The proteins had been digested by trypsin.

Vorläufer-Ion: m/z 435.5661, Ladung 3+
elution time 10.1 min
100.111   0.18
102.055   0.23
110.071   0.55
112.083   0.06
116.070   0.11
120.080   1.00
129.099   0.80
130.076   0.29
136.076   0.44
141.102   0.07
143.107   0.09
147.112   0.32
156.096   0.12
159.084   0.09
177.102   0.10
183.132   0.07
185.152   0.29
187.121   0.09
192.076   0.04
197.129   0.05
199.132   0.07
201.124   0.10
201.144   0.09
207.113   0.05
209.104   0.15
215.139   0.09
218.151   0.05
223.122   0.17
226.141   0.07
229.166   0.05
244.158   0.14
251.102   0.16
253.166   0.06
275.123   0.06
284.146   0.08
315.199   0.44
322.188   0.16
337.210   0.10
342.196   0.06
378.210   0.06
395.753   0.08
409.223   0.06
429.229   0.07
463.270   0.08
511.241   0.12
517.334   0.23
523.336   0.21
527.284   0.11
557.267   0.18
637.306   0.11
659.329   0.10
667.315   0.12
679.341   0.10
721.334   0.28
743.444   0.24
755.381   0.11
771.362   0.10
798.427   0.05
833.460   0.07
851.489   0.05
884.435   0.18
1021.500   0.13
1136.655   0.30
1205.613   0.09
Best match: VLAHLDEPDPAK
How sure: 0.99
Also possible: n/a
Mods: none; Calculated monoisotopic mass: 1303.6772 Da; Mass error: -0.6 ppm; Explained intensity: 24%; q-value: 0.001; Residues whose order the peaks leave open: L2-A3, D6-E7, P8-D9
Ion assignments: imm(E) at 102.055, imm(H) at 110.071, y1 at 147.112, y2-NH3 at 201.124, y2 at 218.151, y3 at 315.199, internal LAH at 322.188, b8-H2O++ at 429.229, y5 at 527.284, y7 at 771.362, y8 at 884.435, y9 at 1021.500, y11 at 1205.613